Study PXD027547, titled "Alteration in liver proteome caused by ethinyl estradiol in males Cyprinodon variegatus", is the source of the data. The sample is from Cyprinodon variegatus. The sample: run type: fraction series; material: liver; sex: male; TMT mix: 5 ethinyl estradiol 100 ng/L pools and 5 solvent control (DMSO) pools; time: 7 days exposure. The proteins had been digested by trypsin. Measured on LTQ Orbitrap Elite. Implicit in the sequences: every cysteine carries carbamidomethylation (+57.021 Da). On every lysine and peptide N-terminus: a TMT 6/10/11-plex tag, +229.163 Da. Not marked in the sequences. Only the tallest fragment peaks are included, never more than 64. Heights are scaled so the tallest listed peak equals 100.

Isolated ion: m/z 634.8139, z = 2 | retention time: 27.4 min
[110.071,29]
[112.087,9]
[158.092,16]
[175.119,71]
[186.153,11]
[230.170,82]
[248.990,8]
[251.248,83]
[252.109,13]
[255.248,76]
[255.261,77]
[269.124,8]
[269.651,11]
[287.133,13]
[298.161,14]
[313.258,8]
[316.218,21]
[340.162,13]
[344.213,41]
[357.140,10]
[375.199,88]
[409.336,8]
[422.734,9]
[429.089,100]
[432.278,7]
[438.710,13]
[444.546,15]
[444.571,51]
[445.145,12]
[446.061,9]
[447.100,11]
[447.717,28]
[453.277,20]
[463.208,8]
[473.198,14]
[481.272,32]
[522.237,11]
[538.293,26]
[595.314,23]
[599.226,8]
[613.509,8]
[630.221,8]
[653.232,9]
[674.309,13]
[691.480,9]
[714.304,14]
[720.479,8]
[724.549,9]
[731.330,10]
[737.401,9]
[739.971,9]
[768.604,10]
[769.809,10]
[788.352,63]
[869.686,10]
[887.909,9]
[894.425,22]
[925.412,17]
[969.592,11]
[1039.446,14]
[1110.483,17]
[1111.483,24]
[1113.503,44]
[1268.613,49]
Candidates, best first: {"NHGGPSDAER": 0.99}
Calculated mass: 1267.6108 Da; Mass error: +1.9 ppm; Explained intensity: 49%; Bonds covered: 6 of 9; From protein: Superoxide dismutase [Cu-Zn] (A0A3Q2EED7); Protein positions: 71-80; Protein's organism: Cyprinodon variegatus
Interpreted peaks:
[110.071,29] Imm-H
[112.087,9] Imm-R-NH3
[158.092,16] y1-NH3
[175.119,71] y1
[186.153,11] ?
[230.170,82] whole tag
[248.990,8] ?
[251.248,83] ?
[252.109,13] internal HGG
[255.248,76] ?
[255.261,77] ?
[269.124,8] ?
[269.651,11] ?
[287.133,13] y2-NH3
[298.161,14] ?
[313.258,8] ?
[316.218,21] a1
[340.162,13] ?
[344.213,41] b1
[357.140,10] internal GPSD
[375.199,88] y3
[409.336,8] ?
[422.734,9] ?
[429.089,100] ?
[432.278,7] ?
[438.710,13] b7-H2O++
[444.546,15] ?
[444.571,51] ?
[445.145,12] ?
[446.061,9] ?
[447.100,11] ?
[447.717,28] b7++
[453.277,20] a2
[463.208,8] y9++
[473.198,14] y4-NH3
[481.272,32] b2
[522.237,11] ?
[538.293,26] b3
[595.314,23] b4
[599.226,8] ?
[613.509,8] ?
[630.221,8] ?
[653.232,9] ?
[674.309,13] y6
[691.480,9] ?
[714.304,14] y7-NH3
[720.479,8] ?
[724.549,9] ?
[731.330,10] y7
[737.401,9] ?
[739.971,9] ?
[768.604,10] ?
[769.809,10] ?
[788.352,63] y8
[869.686,10] ?
[887.909,9] ?
[894.425,22] b7
[925.412,17] y9
[969.592,11] ?
[1039.446,14] ?
[1110.483,17] ?
[1111.483,24] ?
[1113.503,44] ?
[1268.613,49] p